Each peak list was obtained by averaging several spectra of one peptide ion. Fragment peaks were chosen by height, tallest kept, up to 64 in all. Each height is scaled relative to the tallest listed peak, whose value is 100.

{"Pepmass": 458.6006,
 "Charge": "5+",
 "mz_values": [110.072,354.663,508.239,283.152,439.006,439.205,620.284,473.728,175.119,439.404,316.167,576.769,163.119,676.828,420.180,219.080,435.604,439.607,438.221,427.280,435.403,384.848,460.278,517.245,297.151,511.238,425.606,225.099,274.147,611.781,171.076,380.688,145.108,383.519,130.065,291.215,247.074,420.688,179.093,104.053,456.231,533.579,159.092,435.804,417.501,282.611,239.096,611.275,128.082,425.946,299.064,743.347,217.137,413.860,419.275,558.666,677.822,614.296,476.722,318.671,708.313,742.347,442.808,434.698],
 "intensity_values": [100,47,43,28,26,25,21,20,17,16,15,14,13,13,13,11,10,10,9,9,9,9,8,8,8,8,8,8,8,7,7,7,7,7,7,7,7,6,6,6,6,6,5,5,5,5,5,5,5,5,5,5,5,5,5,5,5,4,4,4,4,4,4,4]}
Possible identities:
  (+144.10)-HSSHDMLSHS(+79.97)WEGNRER, favoured, 75%
  (+144.10)-HSSHDMLS(+79.97)HSWEGNRER, outside chance, 20%
Protein match: Tight junction protein 2 (Tjp2, Q9Z0U1)
Fragment annotation under the best match:
175.119	y(1)
316.167	y(5)++
380.688	y(6)++
473.728	y(7)++
417.501	y(9)+++
456.231	b(3)
297.151	b(4)++
708.313	b(5)
354.663	b(5)++
420.180	b(6)++
476.722	b(7)++
614.296	y(5)-NH3
742.347	y(6)-H2O
743.347	y(6)-NH3
508.239	y(8)-H3PO4++
576.769	y(9)-H3PO4++
620.284	y(10)-H3PO4++
676.828	y(11)-H3PO4++
438.221	b(3)-H2O
511.238	b(8)-H2O++
439.006	precursor-H3PO4^5
219.080	int(DM-CO)
225.099	int(SH)
247.074	int(DM)
104.053	imm. M
110.072	imm. H
159.092	imm. W
145.108	cleaved tag
420.688	b(6)++ 13C
439.205	precursor-H3PO4^5 13C
439.404	precursor-H3PO4^5 13C2
439.607	precursor-H3PO4^5 13C3

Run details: Sample origin: Mus musculus. Ions fragmented via HCD.